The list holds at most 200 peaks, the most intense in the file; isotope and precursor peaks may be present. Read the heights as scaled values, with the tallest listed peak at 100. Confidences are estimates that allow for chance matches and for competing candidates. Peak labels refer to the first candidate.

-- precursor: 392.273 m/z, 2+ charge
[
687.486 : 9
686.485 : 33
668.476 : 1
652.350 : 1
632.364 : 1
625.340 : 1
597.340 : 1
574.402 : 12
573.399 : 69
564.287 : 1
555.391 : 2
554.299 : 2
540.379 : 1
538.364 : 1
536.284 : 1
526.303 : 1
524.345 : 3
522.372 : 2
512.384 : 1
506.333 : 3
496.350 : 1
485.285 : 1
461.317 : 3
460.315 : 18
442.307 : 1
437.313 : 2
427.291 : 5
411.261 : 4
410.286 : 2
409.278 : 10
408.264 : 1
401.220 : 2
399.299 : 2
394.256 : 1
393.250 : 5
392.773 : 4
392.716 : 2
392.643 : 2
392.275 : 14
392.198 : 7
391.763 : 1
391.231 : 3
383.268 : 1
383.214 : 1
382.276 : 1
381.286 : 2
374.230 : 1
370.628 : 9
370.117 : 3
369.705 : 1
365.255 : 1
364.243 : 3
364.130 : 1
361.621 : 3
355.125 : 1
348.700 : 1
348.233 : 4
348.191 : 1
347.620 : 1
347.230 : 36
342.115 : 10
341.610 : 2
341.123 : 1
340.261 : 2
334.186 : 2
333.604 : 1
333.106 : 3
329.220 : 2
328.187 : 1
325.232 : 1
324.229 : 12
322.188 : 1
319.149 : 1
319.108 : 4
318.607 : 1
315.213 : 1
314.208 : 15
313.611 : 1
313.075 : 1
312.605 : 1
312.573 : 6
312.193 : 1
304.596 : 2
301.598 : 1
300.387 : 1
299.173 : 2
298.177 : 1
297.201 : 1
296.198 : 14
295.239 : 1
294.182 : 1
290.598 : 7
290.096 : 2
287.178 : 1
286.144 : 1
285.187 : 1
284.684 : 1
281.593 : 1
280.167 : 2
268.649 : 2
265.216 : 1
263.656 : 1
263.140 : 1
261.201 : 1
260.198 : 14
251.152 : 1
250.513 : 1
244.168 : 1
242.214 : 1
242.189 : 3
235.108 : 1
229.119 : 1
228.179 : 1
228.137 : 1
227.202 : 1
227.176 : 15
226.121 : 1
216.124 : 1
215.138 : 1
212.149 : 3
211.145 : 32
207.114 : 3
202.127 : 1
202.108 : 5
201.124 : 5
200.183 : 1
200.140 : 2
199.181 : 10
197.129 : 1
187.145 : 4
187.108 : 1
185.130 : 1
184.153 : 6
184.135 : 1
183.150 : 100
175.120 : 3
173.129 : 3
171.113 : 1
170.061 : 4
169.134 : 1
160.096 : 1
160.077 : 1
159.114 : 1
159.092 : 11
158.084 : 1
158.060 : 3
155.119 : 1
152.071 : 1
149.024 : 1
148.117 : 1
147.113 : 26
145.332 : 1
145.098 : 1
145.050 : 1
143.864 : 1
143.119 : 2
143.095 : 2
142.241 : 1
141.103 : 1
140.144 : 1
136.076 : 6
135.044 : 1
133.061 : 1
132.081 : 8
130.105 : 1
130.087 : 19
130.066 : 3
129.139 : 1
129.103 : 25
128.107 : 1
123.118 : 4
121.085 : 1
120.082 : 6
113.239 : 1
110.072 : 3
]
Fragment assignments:
* 129.103 = y1-H2O
* 130.087 = y1-NH3
* 147.113 = y1
* 148.117 = y1 isotope
* 173.129 = int(IS-CO)
* 183.150 = a2
* 184.153 = a2 isotope
* 199.181 = int(IL-CO)
* 200.183 = int(IL-CO) isotope
* 201.124 = int(IS)
* 202.127 = int(IS) isotope
* 211.145 = b2
* 212.149 = b2 isotope
* 227.176 = int(IL)
* 228.179 = int(IL) isotope
* 242.189 = y2-H2O
* 260.198 = y2
* 261.201 = y2 isotope
* 296.198 = int(LIS-H2O)
* 297.201 = int(LIS-H2O) isotope
* 314.208 = int(LIS)
* 315.213 = int(LIS) isotope
* 324.229 = b3
* 325.232 = b3 isotope
* 329.220 = y3-H2O
* 340.261 = int(ILI)
* 347.230 = y3
* 348.233 = y3 isotope
* 383.268 = precursor-H2O 2+
* 427.291 = int(ILIS)
* 437.313 = b4
* 442.307 = y4-H2O
* 460.315 = y4
* 461.317 = y4 isotope
* 496.350 = a5
* 506.333 = b5-H2O
* 524.345 = b5
* 555.391 = y5-H2O
* 573.399 = y5
* 574.402 = y5 isotope
* 668.476 = y6-H2O
* 686.485 = y6
* 687.486 = y6 isotope
Best candidate: PILISLK (confident, 99%)
Matched intensity: 66%
Backbone bonds with an ion: 6 of 6
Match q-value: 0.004
Neutral mass: 782.531 Da

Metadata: The sample was prepared from Homo sapiens. Enzyme: trypsin. Measured on Q Exactive (HCD).